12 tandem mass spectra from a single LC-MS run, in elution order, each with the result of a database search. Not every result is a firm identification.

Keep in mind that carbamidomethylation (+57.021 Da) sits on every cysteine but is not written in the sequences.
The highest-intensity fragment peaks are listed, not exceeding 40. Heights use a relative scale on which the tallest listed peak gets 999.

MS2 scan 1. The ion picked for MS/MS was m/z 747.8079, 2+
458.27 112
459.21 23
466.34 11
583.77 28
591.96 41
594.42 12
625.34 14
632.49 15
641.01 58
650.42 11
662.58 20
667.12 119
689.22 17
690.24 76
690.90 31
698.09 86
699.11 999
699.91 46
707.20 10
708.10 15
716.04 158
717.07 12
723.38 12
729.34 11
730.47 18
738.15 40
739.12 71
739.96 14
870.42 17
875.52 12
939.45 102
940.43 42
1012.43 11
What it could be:
1. TINHQM[Oxidation]ES[Phospho]PGER (almost certain)
Matched intensity: 62%
Protein match: LIM and calponin homology domains-containing protein 1 (Limch1, Q3UH68)
Order not shown by the fragments: T1-I2, H4-S8, P9-R12
What each peak is:
m/z 458.27: y4
m/z 583.77: y9 2+
m/z 641.01: y10 2+
m/z 591.96: y10-H3PO4 2+
m/z 939.45: b8-H3PO4
m/z 699.11: precursor-H3PO4 2+
m/z 459.21: y4 13C
m/z 940.43: b8-H3PO4 13C

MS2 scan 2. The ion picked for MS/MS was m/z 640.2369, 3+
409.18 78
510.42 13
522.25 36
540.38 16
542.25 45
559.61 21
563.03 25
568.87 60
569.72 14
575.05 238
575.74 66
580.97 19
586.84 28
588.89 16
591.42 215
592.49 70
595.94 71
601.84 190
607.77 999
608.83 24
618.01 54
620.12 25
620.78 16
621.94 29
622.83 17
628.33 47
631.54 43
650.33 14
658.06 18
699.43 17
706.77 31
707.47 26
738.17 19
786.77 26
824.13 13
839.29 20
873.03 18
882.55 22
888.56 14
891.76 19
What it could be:
1. GSSDGRGS[Phospho]DS[Phospho]ESDLPHR (less likely)
2. GSSDGRGS[Phospho]DSES[Phospho]DLPHR (less likely)
3. GSS[Phospho]DGRGSDS[Phospho]ESDLPHR (less likely)
4. GSS[Phospho]DGRGS[Phospho]DSESDLPHR (less likely)
What each peak is under the best match:
m/z 409.18: y3
m/z 522.25: y4
m/z 786.77: y13 2+
m/z 631.54: y11-H3PO4 2+
m/z 882.55: y16-H3PO4 2+
m/z 542.25: b6-H2O
m/z 706.77: b14-H3PO4 2+
m/z 607.77: precursor-H3PO4 3+

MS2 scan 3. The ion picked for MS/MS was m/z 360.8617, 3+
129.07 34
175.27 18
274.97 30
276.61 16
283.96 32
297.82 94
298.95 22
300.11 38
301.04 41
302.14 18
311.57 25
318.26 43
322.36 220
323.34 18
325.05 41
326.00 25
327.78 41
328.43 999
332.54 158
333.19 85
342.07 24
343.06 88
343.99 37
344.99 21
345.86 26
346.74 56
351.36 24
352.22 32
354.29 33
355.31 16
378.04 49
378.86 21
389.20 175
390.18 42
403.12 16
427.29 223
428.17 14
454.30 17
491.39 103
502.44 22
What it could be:
1. VKSS[Phospho]PLIEK (more likely than not)
2. VKS[Phospho]SPLIEK (less likely)
Protein match: CapZ-interacting protein (Rcsd1, Q3UZA1)
What each peak is under the best match:
m/z 389.20: y3
m/z 502.44: y4
m/z 427.29: y7 2+
m/z 491.39: y8 2+
m/z 346.74: b6 2+
m/z 297.82: b6-H3PO4 2+
m/z 354.29: b7-H3PO4 2+
m/z 328.43: precursor-H3PO4 3+
m/z 390.18: y3 13C

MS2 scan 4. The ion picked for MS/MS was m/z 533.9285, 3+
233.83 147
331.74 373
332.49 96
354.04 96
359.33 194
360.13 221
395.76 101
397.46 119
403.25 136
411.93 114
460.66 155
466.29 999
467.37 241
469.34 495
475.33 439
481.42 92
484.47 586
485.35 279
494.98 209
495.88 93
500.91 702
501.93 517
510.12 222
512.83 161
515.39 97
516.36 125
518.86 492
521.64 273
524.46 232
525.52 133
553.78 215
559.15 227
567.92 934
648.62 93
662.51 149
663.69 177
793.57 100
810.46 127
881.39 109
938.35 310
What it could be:
1. RS[Phospho]SVNGEAGPVPPPR (about even)
2. RSS[Phospho]VNGEAGPVPPPR (about even)
Protein match: EH domain-binding protein 1-like protein 1 (Ehbp1l1, Q99MS7)
What each peak is under the best match:
m/z 466.29: y4
m/z 233.83: y4 2+
m/z 662.51: y6
m/z 331.74: y6 2+
m/z 360.13: y7 2+
m/z 395.76: y8 2+
m/z 510.12: b4
m/z 810.46: b7
m/z 881.39: b8
m/z 938.35: b9
m/z 567.92: b11 2+
m/z 469.34: b10-H3PO4 2+
m/z 460.66: y9 2+ or b9-H2O 2+
m/z 500.91: precursor-H3PO4 3+
m/z 467.37: y4 13C

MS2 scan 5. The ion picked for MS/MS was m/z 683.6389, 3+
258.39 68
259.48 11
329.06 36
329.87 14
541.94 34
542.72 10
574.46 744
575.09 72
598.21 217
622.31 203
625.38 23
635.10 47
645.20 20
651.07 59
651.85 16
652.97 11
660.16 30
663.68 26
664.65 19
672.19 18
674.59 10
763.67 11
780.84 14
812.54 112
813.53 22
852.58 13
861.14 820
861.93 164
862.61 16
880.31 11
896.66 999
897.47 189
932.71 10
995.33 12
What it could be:
1. AWAPPASSM[Oxidation]ADRS[Phospho]PQPQR (about even)
2. AWAPPAS[Phospho]SM[Oxidation]ADRSPQPQR (less likely)
3. AWAPPASS[Phospho]M[Oxidation]ADRSPQPQR (less likely)
Protein match: Synaptopodin (Synpo, Q8CC35)
What each peak is under the best match:
m/z 625.38: y5
m/z 812.54: y14 2+
m/z 861.14: y15 2+
m/z 574.46: y15 3+
m/z 896.66: y16 2+
m/z 598.21: y16 3+
m/z 660.16: y17 3+
m/z 258.39: b2
m/z 329.06: b3
m/z 663.68: b13-H3PO4 2+
m/z 651.07: precursor-H3PO4 3+

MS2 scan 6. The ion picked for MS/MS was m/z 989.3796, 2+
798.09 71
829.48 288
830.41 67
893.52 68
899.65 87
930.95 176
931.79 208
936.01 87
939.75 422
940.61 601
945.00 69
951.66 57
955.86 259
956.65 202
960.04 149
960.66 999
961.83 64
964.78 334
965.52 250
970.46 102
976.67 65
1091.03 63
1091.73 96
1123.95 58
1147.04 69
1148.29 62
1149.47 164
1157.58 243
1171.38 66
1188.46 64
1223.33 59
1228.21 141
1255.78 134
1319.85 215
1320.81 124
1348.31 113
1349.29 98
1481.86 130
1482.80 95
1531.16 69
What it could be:
1. DCLCQLCAQPM[Oxidation]SSS[Phospho]PK (about even)
2. DCLCQLCAQPM[Oxidation]SS[Phospho]SPK (less likely)
3. DCLCQLCAQPM[Oxidation]S[Phospho]SSPK (less likely)
What each peak is under the best match:
m/z 829.48: y7
m/z 1188.46: y10
m/z 931.79: y15 2+
m/z 1149.47: b9
m/z 1171.38: y10-NH3
m/z 940.61: precursor-H3PO4 2+
m/z 830.41: y7 13C

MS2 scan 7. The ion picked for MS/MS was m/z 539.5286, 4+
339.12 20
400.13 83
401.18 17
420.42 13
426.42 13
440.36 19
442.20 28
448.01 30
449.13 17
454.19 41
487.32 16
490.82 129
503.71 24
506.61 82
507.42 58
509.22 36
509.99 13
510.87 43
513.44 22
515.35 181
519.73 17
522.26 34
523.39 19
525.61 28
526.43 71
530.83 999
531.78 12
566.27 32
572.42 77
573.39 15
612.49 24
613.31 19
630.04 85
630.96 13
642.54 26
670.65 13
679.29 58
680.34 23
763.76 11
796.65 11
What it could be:
1. KPLSVSPSTDGLRSPS[Phospho]PPPR (about even)
2. KPLSVSPSTDGLRS[Phospho]PSPPPR (less likely)
What each peak is under the best match:
m/z 572.42: y10 2+
m/z 630.04: y11 2+
m/z 525.61: b5
m/z 612.49: b6
m/z 506.61: b10 2+

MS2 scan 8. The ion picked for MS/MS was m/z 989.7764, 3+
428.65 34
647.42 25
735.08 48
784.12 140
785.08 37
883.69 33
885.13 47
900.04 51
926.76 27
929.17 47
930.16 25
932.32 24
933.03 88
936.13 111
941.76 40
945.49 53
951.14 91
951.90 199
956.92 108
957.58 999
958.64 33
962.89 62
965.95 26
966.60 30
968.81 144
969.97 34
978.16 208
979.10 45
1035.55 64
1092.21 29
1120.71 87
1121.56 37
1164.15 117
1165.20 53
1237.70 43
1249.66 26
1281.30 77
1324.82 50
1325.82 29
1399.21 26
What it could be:
1. ATFSSM[Oxidation]SGLDSVSDSGEGRGS[Phospho]PLREVSR (more likely than not)
2. ATFSSM[Oxidation]SGLDSVSDSGEGRGSPLREVS[Phospho]R (less likely)
3. ATFSSM[Oxidation]SGLDSVSDS[Phospho]GEGRGSPLREVSR (less likely)
Protein match: LIM domain only 7 (Lmo7, A0AAQ4VMW3)
What each peak is under the best match:
m/z 647.42: y11 2+
m/z 784.12: y14 2+
m/z 885.13: y16 2+
m/z 978.16: y18 2+
m/z 1035.55: y19 2+
m/z 1092.21: y20 2+
m/z 1120.71: y21 2+
m/z 1164.15: y22 2+
m/z 1237.70: y23 2+
m/z 1281.30: y24 2+
m/z 735.08: y14-H3PO4 2+
m/z 929.17: y18-H3PO4 2+
m/z 968.81: y18-H2O 2+
m/z 957.58: precursor-H3PO4 3+

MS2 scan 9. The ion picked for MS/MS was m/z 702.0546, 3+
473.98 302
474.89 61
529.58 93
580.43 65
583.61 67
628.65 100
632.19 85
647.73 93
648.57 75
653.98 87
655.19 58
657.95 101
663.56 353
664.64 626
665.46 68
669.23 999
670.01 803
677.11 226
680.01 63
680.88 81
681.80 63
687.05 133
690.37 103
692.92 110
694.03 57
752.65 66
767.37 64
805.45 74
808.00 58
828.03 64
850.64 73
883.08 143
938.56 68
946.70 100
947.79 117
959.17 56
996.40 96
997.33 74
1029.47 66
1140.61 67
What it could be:
1. IPEPSS[Phospho]PIKEPPPVLAKPK (more likely than not)
2. IPEPS[Phospho]SPIKEPPPVLAKPK (less likely)
Protein match: Myopalladin (Mypn, Q5DTJ9)
What each peak is under the best match:
m/z 752.65: y7
m/z 946.70: y9
m/z 473.98: y9 2+
m/z 883.08: y16 2+
m/z 947.79: y17 2+
m/z 632.19: y17 3+
m/z 996.40: y18 2+
m/z 664.64: y18 3+
m/z 1029.47: b9
m/z 628.65: b11 2+
m/z 677.11: b12 2+
m/z 529.58: y10-H2O 2+
m/z 938.56: y17-H2O 2+
m/z 690.37: b7-H3PO4
m/z 1140.61: b10-H2O
m/z 669.23: precursor-H3PO4 3+

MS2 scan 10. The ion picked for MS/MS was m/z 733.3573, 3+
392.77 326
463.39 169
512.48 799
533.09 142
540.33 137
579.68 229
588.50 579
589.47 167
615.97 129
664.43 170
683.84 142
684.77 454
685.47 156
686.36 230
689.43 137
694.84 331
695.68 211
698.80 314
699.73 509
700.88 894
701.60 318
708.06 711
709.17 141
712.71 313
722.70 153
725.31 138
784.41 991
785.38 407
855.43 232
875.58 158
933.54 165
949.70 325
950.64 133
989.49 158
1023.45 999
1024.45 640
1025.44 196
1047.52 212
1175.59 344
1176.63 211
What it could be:
1. TAKPFLGSMNQPAAPFS[Phospho]PTR (highly likely)
2. TAKPFLGSMNQPAAPFSPT[Phospho]R (less likely)
Matched intensity: 67%
Protein match: Synaptopodin-2 (Synpo2, Q91YE8)
Order not shown by the fragments: A2-K3, P4-S8, P12-A13, P15-F16, S17-R20
What each peak is under the best match:
m/z 540.33: y4
m/z 784.41: y6
m/z 855.43: y7
m/z 1023.45: y9
m/z 512.48: y9 2+
m/z 698.80: y12 2+
m/z 949.70: y17 2+
m/z 699.73: y19 3+
m/z 933.54: b9
m/z 1047.52: b10
m/z 1175.59: b11
m/z 588.50: b11 2+
m/z 708.06: b14 2+
m/z 686.36: y6-H3PO4
m/z 463.39: y9-H3PO4 2+
m/z 700.88: precursor-H3PO4 3+
m/z 785.38: y6 13C
m/z 1024.45: y9 13C
m/z 1176.63: b11 13C

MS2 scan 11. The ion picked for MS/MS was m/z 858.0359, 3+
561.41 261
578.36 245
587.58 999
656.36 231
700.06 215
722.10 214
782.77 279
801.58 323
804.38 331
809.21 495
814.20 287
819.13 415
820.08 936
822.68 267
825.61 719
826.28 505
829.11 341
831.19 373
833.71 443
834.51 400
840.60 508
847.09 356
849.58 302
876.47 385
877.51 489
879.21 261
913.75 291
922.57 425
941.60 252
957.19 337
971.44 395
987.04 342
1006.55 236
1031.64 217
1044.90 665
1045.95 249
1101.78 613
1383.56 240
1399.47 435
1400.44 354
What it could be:
1. YAYFNGCSS[Phospho]PTAPLSPMSPPGYK (about even)
2. YAYFNGCS[Phospho]SPTAPLSPMSPPGYK (less likely)
3. YAY[Phospho]FNGCSSPTAPLSPMSPPGYK (less likely)
What each peak is under the best match:
m/z 561.41: y5
m/z 876.47: y8
m/z 587.58: y11 2+
m/z 722.10: y14 2+
m/z 1399.47: b12
m/z 578.36: y11-H2O 2+
m/z 700.06: b13-H3PO4 2+
m/z 913.75: b17-H3PO4 2+
m/z 825.61: precursor-H3PO4 3+
m/z 1400.44: b12 13C

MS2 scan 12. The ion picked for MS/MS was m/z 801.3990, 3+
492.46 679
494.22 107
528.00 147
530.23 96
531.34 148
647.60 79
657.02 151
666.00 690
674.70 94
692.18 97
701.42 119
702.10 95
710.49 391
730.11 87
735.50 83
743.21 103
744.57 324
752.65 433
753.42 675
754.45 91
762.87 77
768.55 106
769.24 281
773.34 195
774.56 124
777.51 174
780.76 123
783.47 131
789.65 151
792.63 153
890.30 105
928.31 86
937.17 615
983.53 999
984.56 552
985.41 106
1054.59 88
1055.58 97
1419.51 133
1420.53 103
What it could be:
1. ETPTTPS[Phospho]PEGVTAAPLEIPISSK (more likely than not)
What each peak is:
m/z 531.34: y5
m/z 773.34: y7
m/z 983.53: y9
m/z 492.46: y9 2+
m/z 1054.59: y10
m/z 528.00: y10 2+
m/z 692.18: y14 2+
m/z 937.17: y18 2+
m/z 530.23: b5
m/z 674.70: b13 2+
m/z 1419.51: b14
m/z 710.49: b14 2+
m/z 666.00: b13-H2O 2+
m/z 701.42: b14-H2O 2+
m/z 984.56: y9 13C
m/z 1420.53: b14 13C

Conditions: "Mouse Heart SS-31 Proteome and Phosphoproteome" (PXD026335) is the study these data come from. Organism of origin: Mus musculus. The study asks how aging changes the heart proteome and phosphoproteome in mice, and whether the mitochondria-targeted peptide elamipretide (SS-31) reverses these changes. Hearts from young mice, old mice, and old mice treated with elamipretide for 8 weeks were analysed by label-free shotgun proteomics. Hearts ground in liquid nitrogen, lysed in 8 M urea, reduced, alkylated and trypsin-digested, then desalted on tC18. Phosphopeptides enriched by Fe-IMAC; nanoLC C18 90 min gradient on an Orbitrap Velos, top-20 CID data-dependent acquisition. Digestion was done with trypsin. Method used for fragmentation: CID. Fragments were measured at unit resolution, so match them within 0.5 m/z.